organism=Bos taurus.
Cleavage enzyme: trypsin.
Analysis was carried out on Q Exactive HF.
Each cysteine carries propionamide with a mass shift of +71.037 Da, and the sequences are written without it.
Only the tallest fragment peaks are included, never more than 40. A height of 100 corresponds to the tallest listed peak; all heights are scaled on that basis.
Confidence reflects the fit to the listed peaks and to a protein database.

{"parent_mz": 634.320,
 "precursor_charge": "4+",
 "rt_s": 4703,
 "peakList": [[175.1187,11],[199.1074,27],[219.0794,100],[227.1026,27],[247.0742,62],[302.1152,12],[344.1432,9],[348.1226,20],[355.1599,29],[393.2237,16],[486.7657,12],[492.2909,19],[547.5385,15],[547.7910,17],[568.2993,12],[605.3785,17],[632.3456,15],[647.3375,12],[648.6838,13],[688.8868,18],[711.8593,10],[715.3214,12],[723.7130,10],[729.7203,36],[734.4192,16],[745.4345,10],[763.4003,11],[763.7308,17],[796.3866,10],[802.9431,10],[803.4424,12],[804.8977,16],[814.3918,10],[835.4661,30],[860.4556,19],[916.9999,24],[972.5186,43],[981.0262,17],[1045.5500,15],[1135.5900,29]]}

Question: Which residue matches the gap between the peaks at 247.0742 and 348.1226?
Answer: The residue matching the gap of 101.0484 is threonine (T), residue mass 101.0477.

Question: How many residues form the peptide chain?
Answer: Residue count: 21.

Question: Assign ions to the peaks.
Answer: [(175.1187, "y1"), (393.2237, "y3"), (492.2909, "y4"), (605.3785, "y5"), (734.4192, "y6"), (835.4661, "y7"), (972.5186, "y8"), (486.7657, "y8^2"), (1135.5900, "y9"), (568.2993, "y9^2"), (632.3456, "y10^2"), (688.8868, "y11^2"), (745.4345, "y12^2"), (802.9431, "y13^2"), (860.4556, "y14^2"), (916.9999, "y15^2"), (981.0262, "y16^2"), (1045.5500, "y17^2"), (729.7203, "y18^3"), (547.5385, "y18^4"), (763.4003, "y19^3"), (247.0742, "b2"), (348.1226, "b3"), (219.0794, "a2"), (199.1074, "internal TP"), (227.1026, "internal PE"), (344.1432, "internal LDD"), (355.1599, "internal PEQ"), (547.7910, "y18^4+i"), (763.7308, "y19^3+i"), (803.4424, "y13^2+i")]

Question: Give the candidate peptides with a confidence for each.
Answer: DMTPEQLDDILKYHTEIVFAR
ID confidence: high, 99%